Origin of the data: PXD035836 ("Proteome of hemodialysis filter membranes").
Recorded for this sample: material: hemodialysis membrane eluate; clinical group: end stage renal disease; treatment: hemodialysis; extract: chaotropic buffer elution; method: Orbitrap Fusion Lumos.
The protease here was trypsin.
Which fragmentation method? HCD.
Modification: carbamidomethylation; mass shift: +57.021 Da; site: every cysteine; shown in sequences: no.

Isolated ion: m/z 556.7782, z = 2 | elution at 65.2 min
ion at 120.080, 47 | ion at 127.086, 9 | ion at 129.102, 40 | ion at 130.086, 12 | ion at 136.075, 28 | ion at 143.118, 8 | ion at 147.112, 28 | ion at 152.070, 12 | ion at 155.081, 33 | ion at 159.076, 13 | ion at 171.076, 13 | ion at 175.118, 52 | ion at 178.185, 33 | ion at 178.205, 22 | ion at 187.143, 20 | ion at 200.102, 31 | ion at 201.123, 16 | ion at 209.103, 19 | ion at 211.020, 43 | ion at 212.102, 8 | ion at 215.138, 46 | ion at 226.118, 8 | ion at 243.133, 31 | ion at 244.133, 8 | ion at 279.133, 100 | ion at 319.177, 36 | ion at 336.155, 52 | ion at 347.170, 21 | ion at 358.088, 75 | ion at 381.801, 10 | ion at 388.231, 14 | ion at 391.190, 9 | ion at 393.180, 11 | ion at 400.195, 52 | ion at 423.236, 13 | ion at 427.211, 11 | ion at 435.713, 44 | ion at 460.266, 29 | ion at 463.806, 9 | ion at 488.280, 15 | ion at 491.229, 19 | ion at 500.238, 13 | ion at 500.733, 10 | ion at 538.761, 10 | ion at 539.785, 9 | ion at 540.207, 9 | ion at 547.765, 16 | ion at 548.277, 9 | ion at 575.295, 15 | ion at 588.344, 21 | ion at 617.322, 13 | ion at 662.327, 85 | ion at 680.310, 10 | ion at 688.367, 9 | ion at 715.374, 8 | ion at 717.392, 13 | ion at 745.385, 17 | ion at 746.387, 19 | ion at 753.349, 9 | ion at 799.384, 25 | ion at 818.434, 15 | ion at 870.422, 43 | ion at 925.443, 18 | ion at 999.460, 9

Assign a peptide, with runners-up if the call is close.
  LEAHSDWVR (confident, 99%)

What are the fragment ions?
175.118 y1, 460.266 y3, 575.295 y4, 662.327 y5, 799.384 y6, 400.195 y6²⁺, 870.422 y7, 435.713 y7²⁺, 999.460 y8, 500.238 y8²⁺, 243.133 b2, 226.118 b4²⁺, 391.190 y6-H2O²⁺, 491.229 y8-H2O²⁺, 215.138 a2, 547.765 parent-H2O²⁺

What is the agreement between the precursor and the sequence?
+0.7 ppm, based on a calculated m/z of 556.7778.

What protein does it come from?
Protein SEC13 homolog (SEC13, P55735), residues 208 to 216.

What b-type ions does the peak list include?
b2 and b4.

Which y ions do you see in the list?
y1, y3, y4, y5, y6, y7 and y8.